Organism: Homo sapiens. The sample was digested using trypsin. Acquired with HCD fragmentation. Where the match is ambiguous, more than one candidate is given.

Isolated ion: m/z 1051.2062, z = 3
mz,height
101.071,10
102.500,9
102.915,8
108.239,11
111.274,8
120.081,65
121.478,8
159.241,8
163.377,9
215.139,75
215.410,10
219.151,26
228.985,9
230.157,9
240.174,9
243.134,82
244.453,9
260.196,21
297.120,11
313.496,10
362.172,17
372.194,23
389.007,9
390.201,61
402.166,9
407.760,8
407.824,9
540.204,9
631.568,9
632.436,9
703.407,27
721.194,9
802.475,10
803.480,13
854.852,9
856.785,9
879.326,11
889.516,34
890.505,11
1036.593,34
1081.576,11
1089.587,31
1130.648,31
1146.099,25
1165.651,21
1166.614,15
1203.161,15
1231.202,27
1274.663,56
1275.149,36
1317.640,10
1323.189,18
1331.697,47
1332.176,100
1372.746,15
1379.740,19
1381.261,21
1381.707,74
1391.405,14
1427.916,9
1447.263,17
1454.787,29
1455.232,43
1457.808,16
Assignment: ELFVDSGLLRPMVEGQ(deam)SQQFSVSENLLK 60%; or ELFVDSGLLRPMVEGQSQ(deam)QFSVSENLLK 15%; or ELFVDSGLLRPMVEGQSQQ(deam)FSVSENLLK 10%
Too few site-determining ions to place the modification firmly.
Organism: Homo sapiens
Measured neutral mass: 3150.597 Da
Fragment ions for the leading candidate: 260.196 -> y2 +LK | 703.407 -> y6 | 802.475 -> y7 +V | 889.516 -> y8 +S | 1379.740 -> y12 | 1146.099 -> y20²⁺ | 1274.663 -> y23²⁺ +SGL | 1332.176 -> y24²⁺ +D | 1381.707 -> y25²⁺ +V | 1455.232 -> y26²⁺ +F | 243.134 -> b2 +EL | 390.201 -> b3 +F | 1457.808 -> b13 | 1323.189 -> y24-H2O²⁺ | 372.194 -> b3-H2O | 215.139 -> a2 | 362.172 -> FVD internal | 402.166 -> GQ(deam)SQ internal | 101.071 -> immonium Q | 120.081 -> immonium F